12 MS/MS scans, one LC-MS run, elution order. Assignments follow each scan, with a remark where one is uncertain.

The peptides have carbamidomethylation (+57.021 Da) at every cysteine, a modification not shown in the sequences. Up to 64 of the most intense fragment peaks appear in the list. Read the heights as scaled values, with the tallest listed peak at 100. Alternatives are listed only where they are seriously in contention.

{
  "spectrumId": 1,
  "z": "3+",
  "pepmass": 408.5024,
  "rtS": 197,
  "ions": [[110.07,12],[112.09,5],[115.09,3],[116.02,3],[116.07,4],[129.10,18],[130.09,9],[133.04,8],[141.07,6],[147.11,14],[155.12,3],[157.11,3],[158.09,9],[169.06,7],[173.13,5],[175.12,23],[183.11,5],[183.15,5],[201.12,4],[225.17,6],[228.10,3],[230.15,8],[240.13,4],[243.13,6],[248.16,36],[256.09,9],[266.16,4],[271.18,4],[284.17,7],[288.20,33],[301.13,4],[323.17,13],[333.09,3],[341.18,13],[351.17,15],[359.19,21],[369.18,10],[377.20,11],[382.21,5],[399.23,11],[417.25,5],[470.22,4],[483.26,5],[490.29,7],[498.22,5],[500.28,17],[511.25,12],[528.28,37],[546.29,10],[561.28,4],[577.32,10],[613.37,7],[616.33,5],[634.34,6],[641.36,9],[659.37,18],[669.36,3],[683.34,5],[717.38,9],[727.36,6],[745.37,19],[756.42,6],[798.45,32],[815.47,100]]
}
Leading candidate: CDGCGLNYHK
Certainty: 0.90
Explained peaks:
110.07: imm(H)
129.10: y1-H2O
130.09: y1-NH3
133.04: a1
147.11: y1
266.16: y2-H2O
284.17: y2
333.09: b3
561.28: y4

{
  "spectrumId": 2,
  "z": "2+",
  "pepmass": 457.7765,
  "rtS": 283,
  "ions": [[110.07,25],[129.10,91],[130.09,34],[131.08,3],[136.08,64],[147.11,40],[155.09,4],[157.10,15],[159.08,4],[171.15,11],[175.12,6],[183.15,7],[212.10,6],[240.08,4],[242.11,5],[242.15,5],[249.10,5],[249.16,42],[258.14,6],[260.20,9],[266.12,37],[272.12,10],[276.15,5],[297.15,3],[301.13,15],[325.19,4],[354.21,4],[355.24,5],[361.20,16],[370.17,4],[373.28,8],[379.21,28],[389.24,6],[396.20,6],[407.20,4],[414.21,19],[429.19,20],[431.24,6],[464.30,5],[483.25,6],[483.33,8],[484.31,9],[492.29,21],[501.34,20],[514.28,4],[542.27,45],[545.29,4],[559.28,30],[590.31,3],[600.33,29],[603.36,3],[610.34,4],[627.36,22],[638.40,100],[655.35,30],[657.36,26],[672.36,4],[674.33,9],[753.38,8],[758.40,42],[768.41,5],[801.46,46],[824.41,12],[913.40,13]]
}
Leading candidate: LYHQLIK
Certainty: 0.99
Explained peaks:
110.07: imm(H)
129.10: y1-H2O
130.09: y1-NH3
136.08: imm(Y)
147.11: y1
242.15: int(QL)
249.16: a2
260.20: y2
266.12: int(HQ)
301.13: int(YH)
355.24: int(QLI)
373.28: y3
379.21: int(HQL)
396.20: b3-H2O
414.21: b3
429.19: int(YHQ)
483.33: y4-H2O
484.31: y4-NH3
492.29: int(HQLI)
501.34: y4
514.28: a4
542.27: b4
627.36: a5
638.40: y5
655.35: b5
801.46: y6

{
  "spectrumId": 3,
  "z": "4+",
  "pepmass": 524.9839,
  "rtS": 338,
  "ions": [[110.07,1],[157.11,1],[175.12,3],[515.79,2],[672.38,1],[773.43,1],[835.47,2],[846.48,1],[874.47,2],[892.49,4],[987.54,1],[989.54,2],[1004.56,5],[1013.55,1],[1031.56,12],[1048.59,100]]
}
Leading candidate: LCSHPGCTEDESHADLLR
Certainty: 0.60
Explained peaks:
110.07: imm(H)
157.11: y1-H2O
175.12: y1

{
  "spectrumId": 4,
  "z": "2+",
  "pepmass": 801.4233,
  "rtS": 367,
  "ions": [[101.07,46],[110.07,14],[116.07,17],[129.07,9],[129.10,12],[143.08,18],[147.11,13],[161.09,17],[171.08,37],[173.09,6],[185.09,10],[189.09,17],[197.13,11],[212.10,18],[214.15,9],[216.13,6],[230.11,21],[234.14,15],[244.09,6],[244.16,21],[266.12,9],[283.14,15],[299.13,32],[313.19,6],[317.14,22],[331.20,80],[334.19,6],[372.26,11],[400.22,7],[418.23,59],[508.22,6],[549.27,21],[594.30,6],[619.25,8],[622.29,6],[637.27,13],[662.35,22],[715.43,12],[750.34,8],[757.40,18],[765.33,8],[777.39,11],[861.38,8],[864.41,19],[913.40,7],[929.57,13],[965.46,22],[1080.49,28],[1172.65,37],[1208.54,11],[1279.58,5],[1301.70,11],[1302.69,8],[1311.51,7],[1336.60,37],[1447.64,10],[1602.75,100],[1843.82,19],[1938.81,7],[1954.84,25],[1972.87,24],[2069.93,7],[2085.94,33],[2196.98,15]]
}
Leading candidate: GATAEGGETITEIKPK
Certainty: 0.99
Explained peaks:
101.07: a2
129.07: b2
129.10: y1-H2O
147.11: y1
212.10: b3-H2O
230.11: b3
244.16: y2
283.14: b4-H2O
372.26: y3
715.43: y6
929.57: y8
1172.65: y11
1301.70: y12
Probably mixed in: STQIENQHQGAQDTSDLMSPSK (3+), giving b2 189.09, y2 234.14, b3 317.14, y3 331.20, y4 418.23, y5 549.27, y6 662.35, y8 864.41, y9 965.46, y10 1080.49, y11 1208.54, y12 1279.58, y13 1336.60, y17 1843.82, y18 1972.87, y19 2085.94

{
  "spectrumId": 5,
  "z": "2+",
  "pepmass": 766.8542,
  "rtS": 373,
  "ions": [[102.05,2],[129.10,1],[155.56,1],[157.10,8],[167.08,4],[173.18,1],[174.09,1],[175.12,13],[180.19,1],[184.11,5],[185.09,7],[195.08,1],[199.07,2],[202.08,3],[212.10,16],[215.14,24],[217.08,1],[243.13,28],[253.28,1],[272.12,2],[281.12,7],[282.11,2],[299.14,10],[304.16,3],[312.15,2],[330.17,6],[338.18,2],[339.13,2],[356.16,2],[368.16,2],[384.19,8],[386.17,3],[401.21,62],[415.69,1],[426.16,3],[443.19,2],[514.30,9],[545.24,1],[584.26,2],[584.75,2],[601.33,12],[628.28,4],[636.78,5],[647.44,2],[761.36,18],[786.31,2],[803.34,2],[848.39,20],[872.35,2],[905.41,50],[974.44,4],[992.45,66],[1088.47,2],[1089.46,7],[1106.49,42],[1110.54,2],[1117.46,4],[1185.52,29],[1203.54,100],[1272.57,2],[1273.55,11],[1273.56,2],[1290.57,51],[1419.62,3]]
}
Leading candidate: LESPNSGSCSLPER
Certainty: 0.99
Explained peaks:
102.05: imm(E)
157.10: int(SP-CO)
167.08: int(SP-H2O)
174.09: int(NS-CO)
175.12: y1
184.11: int(PN-CO)
185.09: int(SP)
199.07: int(ES-H2O)
202.08: int(NS)
212.10: int(PN)
215.14: a2
217.08: int(ES)
243.13: b2
281.12: int(SPN-H2O)
299.14: int(SPN)
304.16: y2
312.15: b3-H2O
330.17: b3
356.16: int(PNSG)
384.19: y3-NH3
386.17: int(SPNS)
401.21: y3
415.69: y7-H2O 2+
443.19: int(PNSGS)
514.30: y4
601.33: y5
636.78: y12-H2O 2+
761.36: y6
848.39: y7
905.41: y8
974.44: y9-H2O
992.45: y9
1088.47: y10-H2O
1089.46: y10-NH3
1106.49: y10
1203.54: y11
1272.57: y12-H2O
1273.55: y12-NH3
1290.57: y12
1419.62: y13

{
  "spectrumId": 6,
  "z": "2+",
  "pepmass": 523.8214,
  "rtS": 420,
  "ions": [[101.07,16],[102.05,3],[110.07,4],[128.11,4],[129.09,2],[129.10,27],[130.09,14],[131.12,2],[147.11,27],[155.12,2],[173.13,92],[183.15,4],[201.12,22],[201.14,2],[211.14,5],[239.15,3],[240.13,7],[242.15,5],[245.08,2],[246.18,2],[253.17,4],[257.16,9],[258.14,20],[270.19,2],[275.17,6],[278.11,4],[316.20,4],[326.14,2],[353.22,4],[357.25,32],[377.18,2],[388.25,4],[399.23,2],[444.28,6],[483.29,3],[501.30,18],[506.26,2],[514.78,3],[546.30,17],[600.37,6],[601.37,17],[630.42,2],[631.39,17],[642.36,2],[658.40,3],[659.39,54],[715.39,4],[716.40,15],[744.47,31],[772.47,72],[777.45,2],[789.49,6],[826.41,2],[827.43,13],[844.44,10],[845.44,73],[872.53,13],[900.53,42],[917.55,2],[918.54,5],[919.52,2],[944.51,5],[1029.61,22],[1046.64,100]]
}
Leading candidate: IREFILQK
Certainty: 0.99
Explained peaks:
101.07: imm(Q)
102.05: imm(E)
129.10: y1-H2O
130.09: y1-NH3
147.11: y1
253.17: b2-NH3
257.16: y2-H2O
258.14: y2-NH3
270.19: b2
275.17: y2
388.25: y3
399.23: b3
546.30: b4
631.39: a5
642.36: b5-NH3
659.39: b5
744.47: a6
772.47: b6
777.45: y6
872.53: a7
900.53: b7
1046.64: p

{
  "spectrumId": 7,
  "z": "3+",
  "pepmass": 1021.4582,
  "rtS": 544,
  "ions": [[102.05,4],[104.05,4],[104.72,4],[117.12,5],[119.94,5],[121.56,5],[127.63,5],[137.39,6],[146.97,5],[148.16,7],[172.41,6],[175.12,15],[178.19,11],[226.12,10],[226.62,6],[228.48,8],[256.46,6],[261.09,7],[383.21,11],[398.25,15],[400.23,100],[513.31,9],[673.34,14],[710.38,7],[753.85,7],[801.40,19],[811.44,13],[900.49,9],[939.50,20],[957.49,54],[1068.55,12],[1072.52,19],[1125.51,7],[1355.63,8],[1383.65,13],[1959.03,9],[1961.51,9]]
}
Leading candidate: IQRPNTTQEGEEMETDMDGVQCIPQR
Certainty: 0.90
Explained peaks:
102.05: imm(E)
104.05: imm(M)
175.12: y1
226.12: int(PQ)
261.09: int(EM)
383.21: y3-NH3
398.25: b3
400.23: y3
513.31: y4
673.34: y5
801.40: y6
811.44: b7
939.50: b8
957.49: y8
1072.52: y9
1383.65: b12

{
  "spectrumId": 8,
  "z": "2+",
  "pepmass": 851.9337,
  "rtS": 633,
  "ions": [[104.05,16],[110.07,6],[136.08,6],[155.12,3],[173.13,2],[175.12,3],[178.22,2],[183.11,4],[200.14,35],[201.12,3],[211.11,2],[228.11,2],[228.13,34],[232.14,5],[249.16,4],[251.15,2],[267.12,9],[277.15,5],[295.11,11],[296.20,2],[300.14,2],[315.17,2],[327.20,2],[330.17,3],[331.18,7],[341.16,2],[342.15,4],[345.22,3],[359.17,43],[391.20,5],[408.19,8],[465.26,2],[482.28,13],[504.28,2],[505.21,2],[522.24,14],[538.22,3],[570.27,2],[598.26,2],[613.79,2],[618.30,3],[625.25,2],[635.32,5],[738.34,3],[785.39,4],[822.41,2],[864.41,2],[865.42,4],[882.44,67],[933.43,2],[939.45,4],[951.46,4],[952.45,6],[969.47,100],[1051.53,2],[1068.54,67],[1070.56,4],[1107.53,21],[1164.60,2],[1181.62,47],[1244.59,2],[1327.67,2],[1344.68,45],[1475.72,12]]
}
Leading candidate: NLMYLVSPSSEHLGR
Certainty: 0.99
Explained peaks:
104.05: imm(M)
110.07: imm(H)
136.08: imm(Y)
175.12: y1
200.14: a2
211.11: b2-NH3
228.13: b2
232.14: y2
249.16: int(YL-CO)
251.15: int(HL)
267.12: int(MY-CO)
277.15: int(YL)
295.11: int(MY)
331.18: a3
341.16: b3-H2O
342.15: b3-NH3
345.22: y3
359.17: b3
408.19: int(LMY)
465.26: y4-NH3
482.28: y4
505.21: b4-NH3
522.24: b4
538.22: int(PSSEH)
618.30: b5-NH3
635.32: b5
785.39: y7
865.42: y8-NH3
882.44: y8
951.46: y9-H2O
952.45: y9-NH3
969.47: y9
1068.54: y10
1164.60: y11-NH3
1181.62: y11
1327.67: y12-NH3
1344.68: y12
1475.72: y13

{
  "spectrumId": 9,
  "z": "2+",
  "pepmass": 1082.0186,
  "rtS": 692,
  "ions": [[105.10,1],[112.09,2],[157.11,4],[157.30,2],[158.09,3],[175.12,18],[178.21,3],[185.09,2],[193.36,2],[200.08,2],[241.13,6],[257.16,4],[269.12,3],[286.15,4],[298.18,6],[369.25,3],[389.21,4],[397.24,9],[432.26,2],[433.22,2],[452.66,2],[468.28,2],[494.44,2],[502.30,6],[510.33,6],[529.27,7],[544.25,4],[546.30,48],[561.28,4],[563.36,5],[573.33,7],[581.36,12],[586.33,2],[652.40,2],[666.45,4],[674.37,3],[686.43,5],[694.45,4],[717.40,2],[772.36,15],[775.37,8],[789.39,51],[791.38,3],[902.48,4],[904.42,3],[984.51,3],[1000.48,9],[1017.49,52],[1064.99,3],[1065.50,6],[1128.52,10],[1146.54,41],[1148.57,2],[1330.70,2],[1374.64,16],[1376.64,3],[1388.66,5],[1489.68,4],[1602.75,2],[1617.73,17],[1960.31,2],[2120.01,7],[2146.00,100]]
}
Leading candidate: REFQLDLDEIENDNGTVR
Certainty: 0.99
Explained peaks:
112.09: imm(R-NH3)
157.11: y1-H2O
158.09: y1-NH3
175.12: y1
257.16: y2-NH3
269.12: b2-NH3
286.15: b2
432.26: y4
433.22: b3
529.27: y5-NH3
544.25: b4-NH3
546.30: y5
561.28: b4
674.37: b5
772.36: b6-NH3
775.37: y7
789.39: b6
902.48: b7
904.42: y8
1000.48: b8-NH3
1017.49: b8
1128.52: b9-H2O
1146.54: b9
1374.64: y12
1388.66: b11
1489.68: y13
1602.75: y14
1617.73: b13

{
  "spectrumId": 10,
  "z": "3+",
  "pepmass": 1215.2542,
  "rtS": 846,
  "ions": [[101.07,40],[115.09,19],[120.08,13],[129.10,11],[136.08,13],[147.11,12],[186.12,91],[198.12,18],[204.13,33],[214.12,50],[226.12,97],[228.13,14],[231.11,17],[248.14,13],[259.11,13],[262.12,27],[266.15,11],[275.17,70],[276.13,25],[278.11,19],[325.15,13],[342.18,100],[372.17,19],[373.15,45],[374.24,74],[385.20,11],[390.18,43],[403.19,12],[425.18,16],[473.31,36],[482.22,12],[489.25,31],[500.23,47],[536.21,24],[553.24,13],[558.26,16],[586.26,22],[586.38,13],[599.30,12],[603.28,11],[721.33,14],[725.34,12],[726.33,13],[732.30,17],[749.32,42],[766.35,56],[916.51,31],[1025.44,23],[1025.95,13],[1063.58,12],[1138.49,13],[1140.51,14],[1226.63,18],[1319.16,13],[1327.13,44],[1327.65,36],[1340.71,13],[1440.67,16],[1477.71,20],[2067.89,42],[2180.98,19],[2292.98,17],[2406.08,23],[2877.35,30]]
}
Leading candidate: NVQFNYPQPSVTDVTQNSFHNYFGGSEIVVAGK
Certainty: 0.90
Explained peaks:
101.07: imm(Q)
120.08: imm(F)
129.10: y1-H2O
136.08: imm(Y)
147.11: y1
186.12: a2
198.12: int(PQ-CO)
204.13: y2
214.12: b2
226.12: int(PQ)
228.13: int(VQ)
248.14: int(QF-CO)
262.12: int(FN)
275.17: y3
276.13: int(QF)
278.11: int(NY)
325.15: b3-NH3
342.18: b3
372.17: int(SFH)
374.24: y4
390.18: int(QFN)
425.18: int(FNY)
473.31: y5
489.25: b4
500.23: int(PSVTD)
553.24: int(QFNY)
586.26: b5-NH3
599.30: int(PSVTDV)
603.28: b5
749.32: b6-NH3
766.35: b6
916.51: y10
1063.58: y11
1327.13: y25 2+

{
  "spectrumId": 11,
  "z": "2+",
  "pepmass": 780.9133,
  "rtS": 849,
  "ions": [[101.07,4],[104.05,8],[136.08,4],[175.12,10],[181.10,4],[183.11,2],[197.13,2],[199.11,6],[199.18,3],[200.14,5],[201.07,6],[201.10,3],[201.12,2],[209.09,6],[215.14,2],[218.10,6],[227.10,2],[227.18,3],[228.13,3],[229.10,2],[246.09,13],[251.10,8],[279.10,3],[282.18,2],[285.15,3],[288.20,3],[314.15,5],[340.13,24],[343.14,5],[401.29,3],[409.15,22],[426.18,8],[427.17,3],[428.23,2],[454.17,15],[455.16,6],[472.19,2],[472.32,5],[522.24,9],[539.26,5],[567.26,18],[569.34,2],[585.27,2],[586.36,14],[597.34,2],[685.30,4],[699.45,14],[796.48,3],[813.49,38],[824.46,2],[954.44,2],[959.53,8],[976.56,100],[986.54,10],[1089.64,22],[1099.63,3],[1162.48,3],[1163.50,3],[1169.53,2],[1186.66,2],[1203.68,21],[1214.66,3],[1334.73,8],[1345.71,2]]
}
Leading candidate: EPMNIYNLNAIIR
Certainty: 0.99
Explained peaks:
104.05: imm(M)
136.08: imm(Y)
175.12: y1
199.11: a2
199.18: int(II-CO)
200.14: int(NI-CO)
201.10: int(PM-CO)
209.09: b2-H2O
218.10: int(MN-CO)
227.10: b2
227.18: int(II)
228.13: int(NI)
229.10: int(PM)
246.09: int(MN)
288.20: y2
340.13: b3-H2O
343.14: int(PMN)
401.29: y3
454.17: b4-H2O
455.16: b4-NH3
472.19: b4
472.32: y4
522.24: int(MNIY)
567.26: b5-H2O
569.34: y5-NH3
585.27: b5
586.36: y5
699.45: y6
813.49: y7
959.53: y8-NH3
976.56: y8
1089.64: y9
1186.66: y10-NH3
1203.68: y10
1334.73: y11

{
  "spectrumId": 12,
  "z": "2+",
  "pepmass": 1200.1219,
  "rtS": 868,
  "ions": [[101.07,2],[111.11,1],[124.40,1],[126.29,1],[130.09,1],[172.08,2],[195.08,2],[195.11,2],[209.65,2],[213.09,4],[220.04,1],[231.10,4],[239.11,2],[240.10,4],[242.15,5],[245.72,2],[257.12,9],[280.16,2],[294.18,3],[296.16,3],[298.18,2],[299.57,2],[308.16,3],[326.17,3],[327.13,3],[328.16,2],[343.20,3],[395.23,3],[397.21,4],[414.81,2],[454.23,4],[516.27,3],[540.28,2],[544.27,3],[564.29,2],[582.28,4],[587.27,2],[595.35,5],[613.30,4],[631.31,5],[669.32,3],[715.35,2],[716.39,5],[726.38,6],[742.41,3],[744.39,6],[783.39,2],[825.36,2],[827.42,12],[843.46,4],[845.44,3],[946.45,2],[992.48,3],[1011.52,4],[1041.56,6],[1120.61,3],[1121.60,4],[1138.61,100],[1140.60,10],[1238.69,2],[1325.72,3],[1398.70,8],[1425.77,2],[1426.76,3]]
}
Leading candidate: ETIQQSSSLTSVPPTTFSLTFK
Certainty: 0.90
Explained peaks:
101.07: imm(Q)
130.09: y1-NH3
195.11: int(PP)
213.09: b2-H2O
231.10: b2
242.15: int(IQ)
257.12: int(QQ)
294.18: y2
296.16: int(PPT)
326.17: b3-H2O
343.20: int(TIQ)
395.23: y3
397.21: int(PPTT)
454.23: b4-H2O
544.27: int(PPTTF)
582.28: b5-H2O
595.35: y5
631.31: int(PPTTFS)
669.32: b6-H2O
742.41: y6
843.46: y7
1041.56: y9
1120.61: y10-H2O
1121.60: y10-NH3
1138.61: y10
1425.77: y13

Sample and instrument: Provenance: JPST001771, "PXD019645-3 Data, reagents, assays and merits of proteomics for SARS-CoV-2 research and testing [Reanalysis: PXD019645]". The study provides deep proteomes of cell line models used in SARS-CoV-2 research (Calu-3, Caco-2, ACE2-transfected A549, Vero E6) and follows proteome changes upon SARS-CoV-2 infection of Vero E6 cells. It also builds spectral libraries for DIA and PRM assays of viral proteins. Conditions of this sample: material: cells. The digesting enzyme was trypsin. Acquisition was done on Orbitrap Fusion Lumos.